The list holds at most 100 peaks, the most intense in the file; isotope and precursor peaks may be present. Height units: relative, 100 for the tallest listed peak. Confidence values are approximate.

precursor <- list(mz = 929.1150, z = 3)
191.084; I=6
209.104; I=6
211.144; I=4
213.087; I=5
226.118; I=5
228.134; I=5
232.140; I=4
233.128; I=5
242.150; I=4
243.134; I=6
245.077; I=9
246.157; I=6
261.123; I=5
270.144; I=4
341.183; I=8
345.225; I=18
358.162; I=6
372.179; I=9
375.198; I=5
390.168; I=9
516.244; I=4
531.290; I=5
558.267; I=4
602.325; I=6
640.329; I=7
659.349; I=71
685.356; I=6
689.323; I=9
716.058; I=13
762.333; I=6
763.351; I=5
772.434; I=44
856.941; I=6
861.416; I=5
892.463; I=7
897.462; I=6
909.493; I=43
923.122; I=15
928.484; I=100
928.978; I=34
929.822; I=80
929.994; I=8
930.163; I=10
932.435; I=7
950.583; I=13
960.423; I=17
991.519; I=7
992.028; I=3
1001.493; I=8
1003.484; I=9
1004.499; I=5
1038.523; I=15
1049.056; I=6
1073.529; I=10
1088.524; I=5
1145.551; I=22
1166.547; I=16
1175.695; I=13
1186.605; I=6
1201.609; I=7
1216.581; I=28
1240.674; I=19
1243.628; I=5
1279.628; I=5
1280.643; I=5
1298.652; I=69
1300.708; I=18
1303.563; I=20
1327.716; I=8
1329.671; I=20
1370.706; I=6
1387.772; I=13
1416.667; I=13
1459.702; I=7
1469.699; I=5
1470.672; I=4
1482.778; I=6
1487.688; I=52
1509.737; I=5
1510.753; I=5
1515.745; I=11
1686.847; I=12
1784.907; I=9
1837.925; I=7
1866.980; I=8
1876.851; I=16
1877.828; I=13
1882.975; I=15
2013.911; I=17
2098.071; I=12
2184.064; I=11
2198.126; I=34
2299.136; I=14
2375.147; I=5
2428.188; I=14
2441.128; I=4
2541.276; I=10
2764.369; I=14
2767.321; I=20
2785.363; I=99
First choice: EDLEDTTDRLDLAPYEHLGAADVAR
Certainty: almost certain, 99%
Modified residues: none
Precursor mass error: +1.1 ppm
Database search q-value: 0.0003
Neutral mass: 2784.323 Da
Ions assigned: 246.157 [y2], 345.225 [y3], 531.290 [y5], 602.325 [y6], 659.349 [y7], 772.434 [y8], 909.493 [y9], 1038.523 [y10], 1201.609 [y11], 1298.652 [y12], 685.356 [y13^2], 1482.778 [y14], 1866.980 [y17], 991.519 [y18^2], 2299.136 [y21], 2428.188 [y22], 2541.276 [y23], 245.077 [b2], 358.162 [b3], 1303.563 [b11], 1416.667 [b12], 1487.688 [b13], 1876.851 [b16], 2013.911 [b17], 2441.128 [b22], 892.463 [y9-17], 1469.699 [b13-18], 1470.672 [b13-17], 1459.702 [a13], 923.122 [parent-18^3], 233.128 [int. PY-28], 242.150 [int. LGA], 243.134 [int. LE], 261.123 [int. PY], 390.168 [int. PYE], 992.028 [y18^2 13C]

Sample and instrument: The origin of the sample is Streptomyces rimosus subsp. rimosus. Recorded for this sample: material: cells. Digestion protease: trypsin. The peptides were measured on Q Exactive HF. Fragment m/z values are singly charged equivalents where a charge could be assigned, and as recorded otherwise.